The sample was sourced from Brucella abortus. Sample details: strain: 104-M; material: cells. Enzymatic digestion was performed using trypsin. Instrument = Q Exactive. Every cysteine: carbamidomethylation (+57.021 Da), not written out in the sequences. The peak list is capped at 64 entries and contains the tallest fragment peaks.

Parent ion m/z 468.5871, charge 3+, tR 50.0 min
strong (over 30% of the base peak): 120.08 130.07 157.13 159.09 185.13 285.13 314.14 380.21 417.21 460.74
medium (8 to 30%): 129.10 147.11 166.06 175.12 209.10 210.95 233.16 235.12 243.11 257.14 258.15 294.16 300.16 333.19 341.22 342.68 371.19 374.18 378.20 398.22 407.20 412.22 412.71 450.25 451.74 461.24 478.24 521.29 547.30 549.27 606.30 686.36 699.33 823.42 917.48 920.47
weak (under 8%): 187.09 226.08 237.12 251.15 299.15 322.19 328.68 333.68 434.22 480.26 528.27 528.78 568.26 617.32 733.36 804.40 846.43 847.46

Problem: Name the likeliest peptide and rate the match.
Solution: IALADPHGAALHAF (99%)

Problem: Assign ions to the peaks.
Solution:
120.08	immonium F
157.13	a2
185.13	b2
460.74	y9 2+
412.22	y8 2+
300.16	int. LAD
686.36	y7
450.25	b10-H2O 2+
547.30	int. PHGAAL
920.47	y9
917.48	b10
374.18	y3
823.42	y8
371.19	int. ALAD
322.19	int. ALH
237.12	y2
846.43	b9
434.22	int. PHGAA

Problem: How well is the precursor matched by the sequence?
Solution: Expected m/z 468.5859; deviation +2.7 ppm.

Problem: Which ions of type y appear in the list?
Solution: y2, y3, y7, y8 and y9.

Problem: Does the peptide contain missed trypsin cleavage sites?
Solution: The peptide contains none.

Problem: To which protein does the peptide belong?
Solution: Cysteine synthase (BruAb1_1058, Q57D78), residues 204 to 217.